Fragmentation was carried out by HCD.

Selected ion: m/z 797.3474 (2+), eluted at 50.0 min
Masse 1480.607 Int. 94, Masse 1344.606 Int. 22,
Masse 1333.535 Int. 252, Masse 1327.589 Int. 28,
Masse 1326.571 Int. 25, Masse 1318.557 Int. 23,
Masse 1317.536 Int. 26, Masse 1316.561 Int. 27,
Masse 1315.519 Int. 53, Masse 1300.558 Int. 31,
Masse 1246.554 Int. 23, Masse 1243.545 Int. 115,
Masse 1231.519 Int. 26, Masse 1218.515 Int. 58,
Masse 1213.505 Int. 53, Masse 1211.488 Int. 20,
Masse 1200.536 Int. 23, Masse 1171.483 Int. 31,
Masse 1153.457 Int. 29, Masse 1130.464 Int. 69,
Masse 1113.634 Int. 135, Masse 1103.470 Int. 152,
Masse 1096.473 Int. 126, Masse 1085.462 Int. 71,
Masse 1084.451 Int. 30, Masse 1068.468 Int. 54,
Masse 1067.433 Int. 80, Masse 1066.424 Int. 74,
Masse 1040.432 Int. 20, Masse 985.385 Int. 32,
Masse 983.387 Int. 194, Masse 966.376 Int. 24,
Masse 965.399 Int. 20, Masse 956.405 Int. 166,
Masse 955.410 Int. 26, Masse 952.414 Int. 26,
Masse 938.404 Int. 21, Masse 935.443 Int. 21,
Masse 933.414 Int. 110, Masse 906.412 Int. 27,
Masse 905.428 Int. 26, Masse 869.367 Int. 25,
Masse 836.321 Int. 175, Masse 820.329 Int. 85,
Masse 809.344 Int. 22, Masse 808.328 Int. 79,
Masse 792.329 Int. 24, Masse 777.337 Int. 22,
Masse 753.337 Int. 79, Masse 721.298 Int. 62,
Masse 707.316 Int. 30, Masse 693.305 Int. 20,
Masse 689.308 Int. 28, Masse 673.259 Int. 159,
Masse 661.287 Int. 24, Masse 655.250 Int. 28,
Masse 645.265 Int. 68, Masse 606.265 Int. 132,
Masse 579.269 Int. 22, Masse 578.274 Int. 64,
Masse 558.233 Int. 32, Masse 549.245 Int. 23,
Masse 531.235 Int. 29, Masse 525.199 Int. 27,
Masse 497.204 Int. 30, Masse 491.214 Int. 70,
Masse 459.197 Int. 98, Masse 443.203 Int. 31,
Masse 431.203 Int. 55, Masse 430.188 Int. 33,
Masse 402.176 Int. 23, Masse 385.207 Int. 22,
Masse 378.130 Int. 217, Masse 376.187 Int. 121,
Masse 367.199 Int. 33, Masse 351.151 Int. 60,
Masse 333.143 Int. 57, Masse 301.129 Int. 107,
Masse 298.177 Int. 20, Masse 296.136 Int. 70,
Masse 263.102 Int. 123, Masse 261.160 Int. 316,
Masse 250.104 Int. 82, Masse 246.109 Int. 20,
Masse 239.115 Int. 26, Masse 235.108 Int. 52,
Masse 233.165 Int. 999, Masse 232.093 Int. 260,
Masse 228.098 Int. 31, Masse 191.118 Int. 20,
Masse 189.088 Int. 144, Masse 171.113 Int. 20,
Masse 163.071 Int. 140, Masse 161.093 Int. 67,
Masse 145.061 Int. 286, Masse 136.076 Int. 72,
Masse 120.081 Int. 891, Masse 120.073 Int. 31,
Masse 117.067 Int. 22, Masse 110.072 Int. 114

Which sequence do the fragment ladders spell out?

Precursor m/z 797.3474, charge 2+, neutral mass 1592.680 Da.

Take water plus a proton (19.018) as the start and read the y series from the C-terminus:
y2 163.071: +144.053 = a gap that may be G + S (this step gives no order)
y3 250.104: +87.033 = S
y4 351.151: +101.047 = T
y6 661.287: +310.136 = a gap that may be F + Y (this step gives no order)
y? 956.405: +295.118 = an unresolved gap
y? 1103.470: +147.065 = F
y? 1218.515: +115.045 = D
y? 1333.535: +115.020 = D
y? 1480.607: +147.072 = F
Delta mass, final y ion to intact peptide (MH+): 113.08 = L/I

b series, N-terminal residue first, counted from a proton (1.007):
b2 261.160: +260.153 = a gap that may be F + L/I (this step gives no order)
b3 376.187: +115.027 = D
b4 491.214: +115.027 = D
b? 933.414: +442.200 = an unresolved gap
b? 1096.473: +163.059 = Y
b? 1243.545: +147.072 = F
b? 1344.606: +101.061 = T
Whole peptide (MH+, less water) minus the last b ion: 231.07 = a gap that may be A + C(+57.02) (this step gives no order)

Combined: LFDDF{295.118}YFTS{144.053}. These steps give only the mass of each gap. Leu and Ile weigh the same, so both are written L.

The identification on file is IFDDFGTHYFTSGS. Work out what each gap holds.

Gap 295.118 -> GTH (295.128)
Gap 144.053 -> GS (144.053)
Calculated mass 1592.678 Da; observed 1592.680 Da.

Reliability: 0.99
Interpreted peaks:
163.071: y2+
250.104: y3+
351.151: y4+
661.287: y6+
956.405: y9+
1103.470: y10+
1218.515: y11+
1333.535: y12+
1480.607: y13+
261.160: b2+
376.187: b3+
491.214: b4+
933.414: b8+
1096.473: b9+
1243.545: b10+
1344.606: b11+
145.061: y2-H2O+
232.093: y3-H2O+
333.143: y4-H2O+
938.404: y9-H2O+
1085.462: y10-H2O+
1315.519: y12-H2O+
1326.571: b11-H2O+
707.316: b12-H2O++
233.165: a2+
161.093: int TS-CO
189.088: int TS
228.098: int TSG-H2O
235.108: int FD-CO
239.115: int TH
246.109: int TSG
263.102: int FD
296.136: int GTH
301.129: int HY
378.130: int FDD
402.176: int THY
443.203: int FGTH
459.197: int GTHY
525.199: int FDDF
549.245: int THYF
110.072: immonium H
120.081: immonium F
136.076: immonium Y